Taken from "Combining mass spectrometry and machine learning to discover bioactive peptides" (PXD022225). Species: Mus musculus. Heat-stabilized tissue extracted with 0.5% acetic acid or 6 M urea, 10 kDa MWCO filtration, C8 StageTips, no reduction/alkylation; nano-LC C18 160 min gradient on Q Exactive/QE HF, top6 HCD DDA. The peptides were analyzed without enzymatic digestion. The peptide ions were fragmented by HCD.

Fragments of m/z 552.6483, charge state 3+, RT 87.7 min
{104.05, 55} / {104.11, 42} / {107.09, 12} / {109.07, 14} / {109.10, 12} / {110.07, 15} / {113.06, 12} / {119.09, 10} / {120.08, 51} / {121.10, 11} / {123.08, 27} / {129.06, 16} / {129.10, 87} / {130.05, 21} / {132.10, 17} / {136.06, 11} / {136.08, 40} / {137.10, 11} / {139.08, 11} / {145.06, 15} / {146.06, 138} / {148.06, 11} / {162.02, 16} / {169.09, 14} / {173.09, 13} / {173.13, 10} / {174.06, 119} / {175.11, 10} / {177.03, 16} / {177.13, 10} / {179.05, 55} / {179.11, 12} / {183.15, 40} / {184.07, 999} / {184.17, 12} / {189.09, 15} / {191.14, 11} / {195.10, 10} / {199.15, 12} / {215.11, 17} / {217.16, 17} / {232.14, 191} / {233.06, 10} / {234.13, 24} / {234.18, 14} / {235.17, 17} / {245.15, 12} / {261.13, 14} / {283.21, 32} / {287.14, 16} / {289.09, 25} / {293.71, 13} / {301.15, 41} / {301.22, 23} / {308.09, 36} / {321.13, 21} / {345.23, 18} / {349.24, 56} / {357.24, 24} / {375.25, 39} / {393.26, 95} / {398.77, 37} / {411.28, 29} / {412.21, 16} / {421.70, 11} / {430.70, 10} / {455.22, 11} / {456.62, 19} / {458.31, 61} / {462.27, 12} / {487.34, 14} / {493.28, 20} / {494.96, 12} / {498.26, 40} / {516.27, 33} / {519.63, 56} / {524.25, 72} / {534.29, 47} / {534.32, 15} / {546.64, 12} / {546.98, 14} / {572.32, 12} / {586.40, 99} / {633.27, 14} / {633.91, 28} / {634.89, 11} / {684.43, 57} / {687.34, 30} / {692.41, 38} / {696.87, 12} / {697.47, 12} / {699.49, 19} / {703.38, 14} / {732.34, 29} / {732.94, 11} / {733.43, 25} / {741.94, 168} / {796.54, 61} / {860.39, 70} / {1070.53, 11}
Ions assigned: {"345.23": "y3 +ARV", "458.31": "y4 +L", "586.40": "y5 +K", "293.71": "y5²⁺", "699.49": "y6 +I", "796.54": "y7 +P", "398.77": "y7²⁺", "633.91": "y11²⁺", "684.43": "y12²⁺ +T", "456.62": "y12³⁺", "741.94": "y13²⁺ +D", "494.96": "y13³⁺", "174.06": "b1 +[Acetyl]-M", "289.09": "b2 +D", "633.27": "b5 +TSR", "732.34": "b6 +V", "860.39": "b7 +Q", "430.70": "b7²⁺", "1070.53": "b9 +PI", "732.94": "y13-H2O²⁺", "733.43": "y13-NH3²⁺", "421.70": "b7-H2O²⁺", "146.06": "a1", "546.64": "parent-H2O³⁺", "546.98": "parent-NH3³⁺", "104.05": "imm. M"}
ID: [Acetyl]-MDTSRVQPIKLARV
Probability correct: 99%
Modified residues: acetylation on the N-terminus
Chemical formula: C71H126N22O21S
Monoisotopic mass: 1654.9189 Da
Explained intensity: 28%
Neutral mass: 1654.923 Da
Order not fixed by the main ion series: S4-R5, A12-V14